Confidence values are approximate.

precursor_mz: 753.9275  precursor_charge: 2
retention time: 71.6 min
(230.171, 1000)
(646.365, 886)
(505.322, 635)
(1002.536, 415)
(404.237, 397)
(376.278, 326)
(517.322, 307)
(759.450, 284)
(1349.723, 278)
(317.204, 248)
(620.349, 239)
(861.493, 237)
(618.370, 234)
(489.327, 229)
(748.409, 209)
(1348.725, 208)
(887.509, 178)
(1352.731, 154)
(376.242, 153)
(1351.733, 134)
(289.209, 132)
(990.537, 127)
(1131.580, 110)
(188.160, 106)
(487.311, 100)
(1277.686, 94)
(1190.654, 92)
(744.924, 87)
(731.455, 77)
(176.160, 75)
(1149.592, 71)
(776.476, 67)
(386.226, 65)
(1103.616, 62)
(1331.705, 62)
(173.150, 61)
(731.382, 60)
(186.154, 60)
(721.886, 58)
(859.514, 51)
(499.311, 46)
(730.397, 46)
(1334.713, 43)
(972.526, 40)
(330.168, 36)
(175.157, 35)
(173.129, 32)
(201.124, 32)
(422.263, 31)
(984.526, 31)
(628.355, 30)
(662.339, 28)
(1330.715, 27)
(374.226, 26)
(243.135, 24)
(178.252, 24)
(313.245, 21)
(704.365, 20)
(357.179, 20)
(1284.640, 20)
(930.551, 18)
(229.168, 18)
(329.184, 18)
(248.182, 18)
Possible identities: {"(tmt)-SSLELQDEK(tmt)": "99%"}
PTMs: a TMT 6/10/11-plex tag on the N-terminus and a TMT 6/10/11-plex tag on K9 | Elemental formula: C59[13C]8H113N13[15N]2O23 | Precursor mass error: +4.1 ppm | Cleavages seen: 8 of 8 | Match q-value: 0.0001 | Protein: Nucleotide-binding protein Dhaf_3127 (Dhaf_3127, B8G089) | Species: Desulfitobacterium hafniense | Observed mass: 1505.840 Da | Order not shown by the fragments: none
Explained peaks:
- int(SL-CO), 173.13
- int(SL), 201.12
- whole tag, 230.17
- int(LE), 243.14
- a1, 289.21
- b1, 317.20
- int(SLE), 330.17
- int(LQD), 357.18
- a2, 376.24
- y1, 376.28
- b2-H2O, 386.23
- b2, 404.24
- y2-H2O, 487.31
- a3, 489.33
- b3-H2O, 499.31
- y2, 505.32
- b3, 517.32
- a4, 618.37
- y3, 620.35
- b4-H2O, 628.36
- b4, 646.37
- y4-H2O, 730.40
- y4-NH3, 731.38
- a5, 731.46
- p-H2O^2+, 744.92
- y4, 748.41
- b5, 759.45
- a6, 859.51
- y5, 861.49
- b6, 887.51
- y6-H2O, 972.53
- b7-H2O, 984.53
- y6, 990.54
- b7, 1002.54
- y7, 1103.62
- b8, 1131.58
- y8, 1190.65

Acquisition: The sample is from Desulfitobacterium hafniense DCB-2. Experimental condition: strain: DCB-2; material: cells; extract: OFF-Gel peptide fraction; fraction: 01. Digestion enzyme: trypsin. Mass spectrometer: Orbitrap Fusion Lumos. Fragmentation method: HCD.